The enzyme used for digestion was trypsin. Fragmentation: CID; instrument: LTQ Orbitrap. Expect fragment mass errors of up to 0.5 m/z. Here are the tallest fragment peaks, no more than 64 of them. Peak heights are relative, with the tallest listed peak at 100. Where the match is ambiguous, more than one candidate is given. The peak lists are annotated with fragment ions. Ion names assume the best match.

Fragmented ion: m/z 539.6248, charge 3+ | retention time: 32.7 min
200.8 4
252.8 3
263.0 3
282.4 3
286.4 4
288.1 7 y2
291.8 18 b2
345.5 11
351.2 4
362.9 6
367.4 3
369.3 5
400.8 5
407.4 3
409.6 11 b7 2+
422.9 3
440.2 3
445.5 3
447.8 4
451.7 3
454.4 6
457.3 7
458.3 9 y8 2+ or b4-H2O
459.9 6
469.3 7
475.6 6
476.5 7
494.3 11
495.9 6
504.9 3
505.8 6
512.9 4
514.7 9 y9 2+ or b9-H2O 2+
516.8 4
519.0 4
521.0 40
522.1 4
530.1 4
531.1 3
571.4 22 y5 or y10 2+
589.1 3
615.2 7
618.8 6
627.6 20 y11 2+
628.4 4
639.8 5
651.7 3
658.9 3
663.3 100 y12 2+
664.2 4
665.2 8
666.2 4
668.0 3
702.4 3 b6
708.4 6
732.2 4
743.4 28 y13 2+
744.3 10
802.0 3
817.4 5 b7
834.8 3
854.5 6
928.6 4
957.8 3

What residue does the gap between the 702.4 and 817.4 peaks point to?
The gap comes to 115.0. The residue that fits is aspartate (D), residue mass 115.0.

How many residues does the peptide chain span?
14 residues.

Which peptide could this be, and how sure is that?
MC[Carbamidomethyl]AILLDTKGPEIR (very strong, 99%)